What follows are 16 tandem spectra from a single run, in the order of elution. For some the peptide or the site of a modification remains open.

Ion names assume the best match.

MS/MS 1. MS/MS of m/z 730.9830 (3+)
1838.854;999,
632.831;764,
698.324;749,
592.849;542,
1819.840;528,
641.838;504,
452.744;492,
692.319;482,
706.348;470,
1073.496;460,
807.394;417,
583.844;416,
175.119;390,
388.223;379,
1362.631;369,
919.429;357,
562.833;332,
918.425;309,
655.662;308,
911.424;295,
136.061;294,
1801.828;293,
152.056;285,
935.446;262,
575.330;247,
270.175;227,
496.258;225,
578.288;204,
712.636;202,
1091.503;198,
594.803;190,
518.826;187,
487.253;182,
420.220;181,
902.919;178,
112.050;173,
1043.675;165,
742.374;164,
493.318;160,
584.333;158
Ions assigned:
ion	m/z
y1 +R	175.119
y4 +TSG	420.220
y6 +SA	578.288
y8 +GA	706.348
y9 +T	807.394
y10 +Q	935.446
y10-NH3	918.425
y12-H3PO4	1091.503
b5-H3PO4(2+)	388.223
b6-H3PO4(2+)	452.744
b7-H3PO4(2+)	496.258
p-H3PO4(3+)	698.324
y10-NH3+i	919.429
Match: (tmtpro)-SRTGS(ph)ESS(ph)QTGASATSGR
Reliability: likely, 65%
Other possibilities: (tmtpro)-S(ph)RTGSESS(ph)QTGASATSGR (unlikely, 25%); (tmtpro)-SRT(ph)GSESS(ph)QTGASATSGR (unlikely, 5%)

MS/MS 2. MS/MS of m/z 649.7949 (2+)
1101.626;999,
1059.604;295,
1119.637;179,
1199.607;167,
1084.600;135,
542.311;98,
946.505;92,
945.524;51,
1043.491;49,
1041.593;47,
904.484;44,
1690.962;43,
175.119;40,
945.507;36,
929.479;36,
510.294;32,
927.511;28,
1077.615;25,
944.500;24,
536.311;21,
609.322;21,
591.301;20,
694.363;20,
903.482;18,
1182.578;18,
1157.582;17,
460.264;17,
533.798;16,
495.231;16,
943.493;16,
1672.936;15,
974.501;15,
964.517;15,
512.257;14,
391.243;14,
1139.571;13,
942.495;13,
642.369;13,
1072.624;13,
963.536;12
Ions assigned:
ion	m/z
y1 +R	175.119
y3 +RE	460.264
y5-H3PO4	642.369
Match: (tmtpro)-S(ph)SLS(ph)RER
Reliability: possible, 60%
Other possibilities: (tmtpro)-SS(ph)LS(ph)RER (unlikely, 20%); (tmtpro)-S(ph)S(ph)LSRER (unlikely, 10%)

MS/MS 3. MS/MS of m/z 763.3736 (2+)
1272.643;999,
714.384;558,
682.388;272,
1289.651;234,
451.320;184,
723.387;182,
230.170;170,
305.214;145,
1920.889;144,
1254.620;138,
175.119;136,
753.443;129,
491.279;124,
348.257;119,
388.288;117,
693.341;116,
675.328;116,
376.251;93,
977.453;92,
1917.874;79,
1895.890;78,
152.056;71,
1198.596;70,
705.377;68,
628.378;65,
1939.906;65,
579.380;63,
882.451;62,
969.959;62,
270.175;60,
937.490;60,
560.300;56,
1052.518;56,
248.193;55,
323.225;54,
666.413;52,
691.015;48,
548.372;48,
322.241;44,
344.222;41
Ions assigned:
ion	m/z
y1 +K(tmtpro)	451.320
y2 +Q	579.380
y3 +S	666.413
y4 +S	753.443
b1 +(tmtpro)-A	376.251
b2 +D	491.279
y6-H3PO4	937.490
y7-H3PO4	1052.518
b3-H3PO4	560.300
b4-H3PO4	675.328
b7-H3PO4	977.453
a1	348.257
p-H3PO4(2+)	714.384
tag ion	305.214
Match: (tmtpro)-ADS(ph)DSSQK(tmtpro)
Reliability: probable, 95%

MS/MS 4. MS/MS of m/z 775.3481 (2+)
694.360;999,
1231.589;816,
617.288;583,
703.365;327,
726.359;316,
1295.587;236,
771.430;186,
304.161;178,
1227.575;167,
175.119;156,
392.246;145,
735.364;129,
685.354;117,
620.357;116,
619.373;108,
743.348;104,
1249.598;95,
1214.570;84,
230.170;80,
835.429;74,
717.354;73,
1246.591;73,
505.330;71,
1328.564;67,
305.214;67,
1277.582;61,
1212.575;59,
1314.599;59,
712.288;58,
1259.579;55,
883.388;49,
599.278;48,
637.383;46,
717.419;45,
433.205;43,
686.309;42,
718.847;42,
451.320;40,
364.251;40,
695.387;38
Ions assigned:
ion	m/z
y1 +R	175.119
y2 +E	304.161
y3 +E	433.205
y5 +PS	617.288
b1 +(tmtpro)-S	392.246
b2 +L	505.330
b4 +GG	619.373
y5-H2O	599.278
y6-H3PO4	686.309
b6-H3PO4	835.429
a1	364.251
p-H3PO4(2+)	726.359
p-CH4SO(2+)	743.348
tag ion	305.214
Match: (tmtpro)-SLGGM(ox)S(ph)PSEER
Reliability: confident, 98%

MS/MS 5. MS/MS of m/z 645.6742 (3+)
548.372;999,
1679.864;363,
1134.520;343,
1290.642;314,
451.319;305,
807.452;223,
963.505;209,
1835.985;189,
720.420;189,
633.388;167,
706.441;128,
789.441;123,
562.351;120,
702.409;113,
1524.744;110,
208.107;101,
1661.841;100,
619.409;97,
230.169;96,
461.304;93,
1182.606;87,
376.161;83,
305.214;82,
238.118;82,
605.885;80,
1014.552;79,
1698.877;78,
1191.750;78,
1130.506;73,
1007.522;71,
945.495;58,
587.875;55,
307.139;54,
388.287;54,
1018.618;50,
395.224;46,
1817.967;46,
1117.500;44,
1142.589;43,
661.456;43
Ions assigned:
ion	m/z
y1 +K(tmtpro)	451.319
y2 +P	548.372
y3 +A	619.409
y4 +S	706.441
b2 +(tmtpro)-GV	461.304
b3 +T	562.351
b4 +A	633.388
b5 +S	720.420
b6 +S	807.452
b5-H2O	702.409
b6-H2O	789.441
b8-H3PO4	963.505
tag ion	305.214
Match: (tmtpro)-GVTASSSS(ph)PASAPK(tmtpro)
Reliability: likely, 80%
Other possibilities: (tmtpro)-GVTASSS(ph)SPASAPK(tmtpro) (unlikely, 15%)

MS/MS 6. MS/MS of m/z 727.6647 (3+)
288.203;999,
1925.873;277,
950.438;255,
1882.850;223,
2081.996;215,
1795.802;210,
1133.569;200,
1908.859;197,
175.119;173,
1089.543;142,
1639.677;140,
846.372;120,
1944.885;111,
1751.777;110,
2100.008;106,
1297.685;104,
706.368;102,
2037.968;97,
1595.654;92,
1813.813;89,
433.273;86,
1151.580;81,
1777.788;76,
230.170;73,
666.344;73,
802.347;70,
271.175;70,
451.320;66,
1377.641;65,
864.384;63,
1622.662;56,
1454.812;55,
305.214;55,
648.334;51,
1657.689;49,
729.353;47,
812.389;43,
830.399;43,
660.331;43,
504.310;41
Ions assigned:
ion	m/z
y1 +R	175.119
y2 +L	288.203
y5 +QED	660.331
b1 +(tmtpro)-Q	433.273
b2 +A	504.310
b4 +SD	706.368
b6 +ED	950.438
y2-NH3	271.175
y6-H3PO4	729.353
y7-H3PO4	830.399
y9-H3PO4	1133.569
y11-H3PO4	1377.641
b13-H3PO4	1795.802
tag ion	305.214
Match: (tmtpro)-QASDEDFRTS(ph)QEDLR
Reliability: probable, 90%
Other possibilities: (tmtpro)-QASDEDFRT(ph)SQEDLR (unlikely, 10%)

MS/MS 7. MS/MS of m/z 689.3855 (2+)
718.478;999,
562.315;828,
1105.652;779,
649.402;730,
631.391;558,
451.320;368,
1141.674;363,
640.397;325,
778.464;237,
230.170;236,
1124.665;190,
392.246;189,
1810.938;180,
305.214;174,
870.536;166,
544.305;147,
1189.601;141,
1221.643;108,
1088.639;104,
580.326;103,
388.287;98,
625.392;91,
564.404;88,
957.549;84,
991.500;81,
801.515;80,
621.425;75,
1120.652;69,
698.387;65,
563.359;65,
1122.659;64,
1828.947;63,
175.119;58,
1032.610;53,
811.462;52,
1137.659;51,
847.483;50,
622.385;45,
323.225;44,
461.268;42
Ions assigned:
ion	m/z
y1 +K(tmtpro)	451.320
y2 +L	564.404
y3 +G	621.425
y4 +P	718.478
b1 +(tmtpro)-S	392.246
y5-H3PO4	801.515
b2-H2O	461.268
b3-H3PO4	562.315
p-H3PO4(2+)	640.397
tag ion	305.214
Match: (tmtpro)-SST(ph)PGLK(tmtpro)
Reliability: likely, 75%
Other possibilities: (tmtpro)-SS(ph)TPGLK(tmtpro) (unlikely, 25%)

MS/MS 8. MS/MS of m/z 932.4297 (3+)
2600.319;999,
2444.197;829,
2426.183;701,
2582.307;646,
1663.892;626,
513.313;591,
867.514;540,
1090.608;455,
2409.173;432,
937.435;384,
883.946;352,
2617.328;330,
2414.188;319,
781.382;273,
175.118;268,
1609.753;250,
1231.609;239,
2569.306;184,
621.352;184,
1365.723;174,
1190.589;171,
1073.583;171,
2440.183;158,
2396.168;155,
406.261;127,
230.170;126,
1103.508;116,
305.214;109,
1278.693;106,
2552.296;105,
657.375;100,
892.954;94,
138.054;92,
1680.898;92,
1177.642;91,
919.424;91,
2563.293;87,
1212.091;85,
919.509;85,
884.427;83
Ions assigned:
ion	m/z
y1 +R	175.118
y4 +PQI	513.313
y7 +PTR	867.514
b1 +(tmtpro)-T	406.261
b3 +SQ	621.352
b4 +C(cam)	781.382
y10-H3PO4	1090.608
y11-H3PO4	1177.642
y12-H3PO4	1278.693
y13-H3PO4	1365.723
b6-H3PO4	937.435
tag ion	305.214
Match: (tmtpro)-TSQC(cam)SS(ph)PSLSTSPGS(ph)PTRPQIR
Reliability: likely, 65%
Other possibilities: (tmtpro)-TSQC(cam)S(ph)SPSLSTSPGS(ph)PTRPQIR (unlikely, 30%)

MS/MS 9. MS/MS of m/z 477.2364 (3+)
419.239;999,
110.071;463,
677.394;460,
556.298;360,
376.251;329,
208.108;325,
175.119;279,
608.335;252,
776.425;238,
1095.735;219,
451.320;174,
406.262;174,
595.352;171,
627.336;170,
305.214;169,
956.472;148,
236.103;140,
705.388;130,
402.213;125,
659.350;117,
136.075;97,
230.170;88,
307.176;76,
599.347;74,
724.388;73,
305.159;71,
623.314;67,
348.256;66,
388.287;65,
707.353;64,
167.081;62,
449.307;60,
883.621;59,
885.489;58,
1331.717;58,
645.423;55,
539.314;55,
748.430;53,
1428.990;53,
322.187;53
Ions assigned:
ion	m/z
y1 +R	175.119
y2 +F	322.187
y3 +P	419.239
y4 +H	556.298
y5 +A	627.336
y6 +P	724.388
b1 +(tmtpro)-A	376.251
b2 +Y	539.314
y2-NH3	305.159
y3-NH3	402.213
y8-H3PO4	956.472
b3-H3PO4	608.335
b4-H3PO4	705.388
b5-H3PO4	776.425
a1	348.256
immonium H	110.071
immonium Y	136.075
tag ion	305.214
Match: (tmtpro)-AYS(ph)PAHPFR
Reliability: confident, 99%

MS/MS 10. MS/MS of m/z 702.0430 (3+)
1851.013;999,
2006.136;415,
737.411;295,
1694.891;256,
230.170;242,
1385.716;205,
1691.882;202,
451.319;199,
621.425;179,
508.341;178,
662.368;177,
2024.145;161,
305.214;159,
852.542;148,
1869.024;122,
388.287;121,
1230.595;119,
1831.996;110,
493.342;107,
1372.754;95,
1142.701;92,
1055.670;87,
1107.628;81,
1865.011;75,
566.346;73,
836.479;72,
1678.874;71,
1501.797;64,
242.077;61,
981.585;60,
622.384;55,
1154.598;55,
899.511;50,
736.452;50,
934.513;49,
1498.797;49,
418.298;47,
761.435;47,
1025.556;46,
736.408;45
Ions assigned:
ion	m/z
y1 +K(tmtpro)	451.319
y2 +G	508.341
y3 +L	621.425
y4 +D	736.452
y5 +Y	899.511
b2 +(tmtpro)-K(tmtpro)D	852.542
b3 +E	981.585
y7-H3PO4	1025.556
y8-H3PO4	1154.598
b5-H3PO4	1107.628
b7-H3PO4	1385.716
b8-H3PO4	1498.797
tag ion	305.214
Match: (tmtpro)-K(tmtpro)DEGS(ph)YDLGK(tmtpro)
Reliability: confident, 99%

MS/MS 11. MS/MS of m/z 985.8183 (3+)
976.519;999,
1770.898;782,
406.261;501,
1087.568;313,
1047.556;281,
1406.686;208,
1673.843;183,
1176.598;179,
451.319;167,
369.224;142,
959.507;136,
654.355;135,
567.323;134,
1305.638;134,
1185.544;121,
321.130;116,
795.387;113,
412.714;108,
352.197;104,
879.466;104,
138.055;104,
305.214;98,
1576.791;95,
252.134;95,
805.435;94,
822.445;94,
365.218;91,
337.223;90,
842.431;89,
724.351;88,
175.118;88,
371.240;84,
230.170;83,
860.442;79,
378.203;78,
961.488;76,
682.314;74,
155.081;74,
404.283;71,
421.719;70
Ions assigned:
ion	m/z
y1 +R	175.118
y3 +PP	369.224
y5 +PT	567.323
y6 +S	654.355
y8 +PA	822.445
y9 +G	879.466
y10 +P	976.519
y11 +A	1047.556
y12 +E	1176.598
y13 +E	1305.638
y14 +T	1406.686
y16 +GL	1576.791
y17 +P	1673.843
y18 +P	1770.898
b1 +(tmtpro)-T	406.261
b8	1185.544
y3-NH3	352.197
b6-H3PO4	860.442
b7-H3PO4	959.507
b8-H3PO4	1087.568
internal PG	155.081
internal PPG	252.134
internal PPGL	365.218
tag ion	305.214
Match: (tmtpro)-TPSNS(ph)SVQPPGLTEEAPGPASPTPPR
Reliability: unlikely, 35%
Other possibilities: (tmtpro)-TPSNSS(ph)VQPPGLTEEAPGPASPTPPR (unlikely, 35%); (tmtpro)-TPS(ph)NSSVQPPGLTEEAPGPASPTPPR (unlikely, 25%)

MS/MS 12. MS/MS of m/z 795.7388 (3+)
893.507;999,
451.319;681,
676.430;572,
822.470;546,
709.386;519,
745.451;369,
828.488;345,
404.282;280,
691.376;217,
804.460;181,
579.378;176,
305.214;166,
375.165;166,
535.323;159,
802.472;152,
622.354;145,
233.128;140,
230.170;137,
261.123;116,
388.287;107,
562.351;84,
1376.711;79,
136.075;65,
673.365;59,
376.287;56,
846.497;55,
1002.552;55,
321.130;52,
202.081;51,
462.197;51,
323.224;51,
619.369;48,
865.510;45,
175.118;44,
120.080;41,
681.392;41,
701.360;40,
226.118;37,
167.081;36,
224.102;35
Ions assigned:
ion	m/z
y1 +K(tmtpro)	451.319
y2 +Q	579.378
y3 +P	676.430
b1 +(tmtpro)-V	404.282
b2 +M	535.323
b3 +S	622.354
b4 +S	709.386
b5 +L	822.470
b6 +A	893.507
y2-NH3	562.351
y4-H3PO4	745.451
y5-H3PO4	846.497
b4-H2O	691.376
b5-H2O	804.460
a1	376.287
a4	681.392
a6	865.510
internal NS	202.081
internal PQ	226.118
internal PY-CO	233.128
internal PY	261.123
internal PYN	375.165
internal PYNS	462.197
immonium Y	136.075
tag ion	305.214
Match: (tmtpro)-VMSSLAPYNSSTS(ph)PQK(tmtpro)
Reliability: probable, 95%

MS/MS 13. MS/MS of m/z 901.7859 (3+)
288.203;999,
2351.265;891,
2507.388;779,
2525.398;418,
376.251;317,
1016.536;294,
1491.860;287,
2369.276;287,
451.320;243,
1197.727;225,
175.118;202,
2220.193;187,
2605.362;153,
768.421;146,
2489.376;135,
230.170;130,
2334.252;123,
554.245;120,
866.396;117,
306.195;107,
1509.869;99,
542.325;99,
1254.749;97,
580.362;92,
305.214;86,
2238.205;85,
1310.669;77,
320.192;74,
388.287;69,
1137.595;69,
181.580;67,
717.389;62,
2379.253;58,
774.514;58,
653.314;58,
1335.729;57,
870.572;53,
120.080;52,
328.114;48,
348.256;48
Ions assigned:
ion	m/z
y1 +R	175.118
y2 +I	288.203
y7	717.389
y10 +PTT	1016.536
b4	774.514
y14-H3PO4	1310.669
b5-NH3	870.572
b9-H3PO4	1197.727
b10-H3PO4	1254.749
tag ion	305.214
Match: (tmtpro)-TVIRLPSGS(ph)GPAS(ph)PTTGSAVDIR
Reliability: possible, 45%
Other possibilities: (tmtpro)-TVIRLPS(ph)GSGPAS(ph)PTTGSAVDIR (possible, 40%)

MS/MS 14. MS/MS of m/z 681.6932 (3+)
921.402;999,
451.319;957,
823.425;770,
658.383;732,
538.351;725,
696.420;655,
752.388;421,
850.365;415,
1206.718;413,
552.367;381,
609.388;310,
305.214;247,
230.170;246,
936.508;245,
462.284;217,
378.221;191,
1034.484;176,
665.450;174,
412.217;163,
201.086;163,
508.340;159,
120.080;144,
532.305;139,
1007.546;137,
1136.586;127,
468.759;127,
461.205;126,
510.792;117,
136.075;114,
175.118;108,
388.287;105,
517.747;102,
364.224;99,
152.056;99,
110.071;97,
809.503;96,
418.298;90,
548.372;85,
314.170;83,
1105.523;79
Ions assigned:
ion	m/z
y1 +K(tmtpro)	451.319
y2 +S	538.351
y3 +A	609.388
y4 +S	696.420
y5 +I	809.503
b5	850.365
b6 +A	921.402
b7 +L	1034.484
b8 +A	1105.523
b3-H3PO4	532.305
b5-H3PO4	752.388
b6-H3PO4	823.425
b7-H3PO4	936.508
b8-H3PO4	1007.546
b9-H3PO4	1136.586
internal AE	201.086
internal LAE	314.170
immonium Y	136.075
tag ion	305.214
Match: (tmtpro)-TGS(ph)YGALAEISASK(tmtpro)
Reliability: likely, 70%
Other possibilities: (tmtpro)-T(ph)GSYGALAEISASK(tmtpro) (unlikely, 30%)

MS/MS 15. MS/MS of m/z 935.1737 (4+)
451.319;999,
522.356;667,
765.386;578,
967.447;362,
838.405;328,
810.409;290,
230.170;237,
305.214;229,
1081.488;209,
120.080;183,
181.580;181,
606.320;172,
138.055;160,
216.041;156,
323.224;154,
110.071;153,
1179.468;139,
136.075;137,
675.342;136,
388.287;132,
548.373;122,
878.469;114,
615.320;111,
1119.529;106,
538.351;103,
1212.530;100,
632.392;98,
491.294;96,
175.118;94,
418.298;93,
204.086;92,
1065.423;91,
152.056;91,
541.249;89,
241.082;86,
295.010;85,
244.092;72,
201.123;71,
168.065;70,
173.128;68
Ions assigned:
ion	m/z
y1 +K(tmtpro)	451.319
y2 +A	522.356
y3 +Y(ph)	765.386
y4 +L	878.469
y12(2+)	810.409
b1 +(tmtpro)-W	491.294
b2 +D	606.320
b5 +S(ph)YE	1065.423
b6 +N	1179.468
b3-H3PO4	675.342
b4-H3PO4	838.405
b5-H3PO4	967.447
b6-H3PO4	1081.488
b7-H3PO4	1212.530
internal SL-CO	173.128
internal SL	201.123
internal EN	244.092
immonium H	110.071
immonium Y	136.075
immonium Y(ph)	216.041
tag ion	305.214
Match: (tmtpro)-WDS(ph)YENMSADGEVLHTQGPVDGSLY(ph)AK(tmtpro)
Reliability: probable, 90%

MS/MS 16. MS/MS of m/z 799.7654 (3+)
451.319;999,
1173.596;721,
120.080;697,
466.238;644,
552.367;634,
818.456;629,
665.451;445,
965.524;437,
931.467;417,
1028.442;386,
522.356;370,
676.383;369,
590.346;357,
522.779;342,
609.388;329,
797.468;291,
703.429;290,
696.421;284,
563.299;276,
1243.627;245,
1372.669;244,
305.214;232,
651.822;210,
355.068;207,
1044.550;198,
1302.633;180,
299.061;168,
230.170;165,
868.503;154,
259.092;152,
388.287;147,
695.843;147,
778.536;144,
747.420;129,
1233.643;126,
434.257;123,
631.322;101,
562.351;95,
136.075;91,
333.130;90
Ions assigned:
ion	m/z
y1 +K(tmtpro)	451.319
y2 +T	552.367
y3 +I	665.451
y4 +L	778.536
b3 +(tmtpro)-DGI	590.346
b4 +I	703.429
b5 +D	818.456
b6 +F	965.524
a3	562.351
immonium F	120.080
tag ion	305.214
Match: (tmtpro)-DGIIDFTS(ph)GSELLITK(tmtpro)
Reliability: possible, 50%
Other possibilities: (tmtpro)-DGIIDFTSGS(ph)ELLITK(tmtpro) (unlikely, 35%); (tmtpro)-DGIIDFT(ph)SGSELLITK(tmtpro) (unlikely, 15%)

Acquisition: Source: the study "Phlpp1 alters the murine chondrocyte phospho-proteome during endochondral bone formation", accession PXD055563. Sample from Mus musculus. Proteolysis: trypsin. Acquisition was done on Orbitrap Fusion Lumos.